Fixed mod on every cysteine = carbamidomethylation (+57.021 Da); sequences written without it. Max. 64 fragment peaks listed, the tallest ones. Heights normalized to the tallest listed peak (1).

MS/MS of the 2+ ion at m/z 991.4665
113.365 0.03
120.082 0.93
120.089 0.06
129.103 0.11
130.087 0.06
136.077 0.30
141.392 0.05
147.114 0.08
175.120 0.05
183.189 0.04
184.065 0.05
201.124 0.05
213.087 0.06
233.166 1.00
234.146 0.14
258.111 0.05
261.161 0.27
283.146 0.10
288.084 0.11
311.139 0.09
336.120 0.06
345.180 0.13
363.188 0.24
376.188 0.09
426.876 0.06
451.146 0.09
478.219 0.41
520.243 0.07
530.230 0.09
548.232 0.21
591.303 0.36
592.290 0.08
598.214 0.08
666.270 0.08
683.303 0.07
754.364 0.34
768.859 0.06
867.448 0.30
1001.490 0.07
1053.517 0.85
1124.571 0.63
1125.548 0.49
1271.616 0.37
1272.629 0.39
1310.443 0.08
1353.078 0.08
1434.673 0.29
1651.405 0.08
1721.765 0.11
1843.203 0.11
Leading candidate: FLDGDYFAGELYLDESK
ID confidence: confident, 99%
Elemental formula: C92H128N18O31 | Cleavages seen: 12 of 16 | Taxon: Homo sapiens | Neutral mass: 1980.918 Da
Peak labels:
- y1, 147.114
- y2, 234.146
- y3, 363.188
- y4, 478.219
- y5, 591.303
- y6, 754.364
- y7, 867.448
- y9, 1053.517
- y11, 1271.616
- y12, 1434.673
- y15, 1721.765
- b2, 261.161
- b3, 376.188
- b5, 548.232
- y1-H2O, 129.103
- y1-NH3, 130.087
- y3-H2O, 345.180
- b5-H2O, 530.230
- a2, 233.166
- a5, 520.243
- int. AGE, 258.111
- int. YF-CO, 283.146
- int. DGD, 288.084
- int. YF, 311.139
- int. GDY, 336.120
- int. DGDY, 451.146
- immonium F, 120.082
- immonium Y, 136.077
- y11 isotope, 1272.629

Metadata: The sample was sourced from Homo sapiens. Fragmented by HCD.